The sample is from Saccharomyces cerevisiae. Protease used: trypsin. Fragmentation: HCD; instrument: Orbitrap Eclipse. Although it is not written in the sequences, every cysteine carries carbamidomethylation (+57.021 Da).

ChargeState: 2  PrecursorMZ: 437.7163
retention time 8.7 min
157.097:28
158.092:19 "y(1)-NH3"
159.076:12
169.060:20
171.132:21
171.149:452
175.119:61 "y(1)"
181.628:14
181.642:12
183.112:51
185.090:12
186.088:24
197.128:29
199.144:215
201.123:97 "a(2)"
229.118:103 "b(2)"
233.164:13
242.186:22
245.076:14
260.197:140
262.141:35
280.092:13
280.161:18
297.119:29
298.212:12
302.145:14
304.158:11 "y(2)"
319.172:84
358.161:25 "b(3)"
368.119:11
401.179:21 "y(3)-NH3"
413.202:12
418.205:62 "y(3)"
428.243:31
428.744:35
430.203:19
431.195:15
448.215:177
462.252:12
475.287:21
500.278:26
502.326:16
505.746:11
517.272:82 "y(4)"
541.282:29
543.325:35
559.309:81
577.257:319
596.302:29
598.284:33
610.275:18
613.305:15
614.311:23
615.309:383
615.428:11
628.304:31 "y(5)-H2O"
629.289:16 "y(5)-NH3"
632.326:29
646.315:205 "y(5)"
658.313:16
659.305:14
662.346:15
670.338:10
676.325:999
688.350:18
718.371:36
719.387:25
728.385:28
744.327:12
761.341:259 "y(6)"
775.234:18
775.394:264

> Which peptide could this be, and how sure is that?
LDEVNER
Assignment confidence: secure, 99%
Also possible: none

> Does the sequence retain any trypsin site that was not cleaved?
The peptide contains none.

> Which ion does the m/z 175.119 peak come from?
m/z 175.119 is due to y(1), that is, the last residue (R), charge 1+.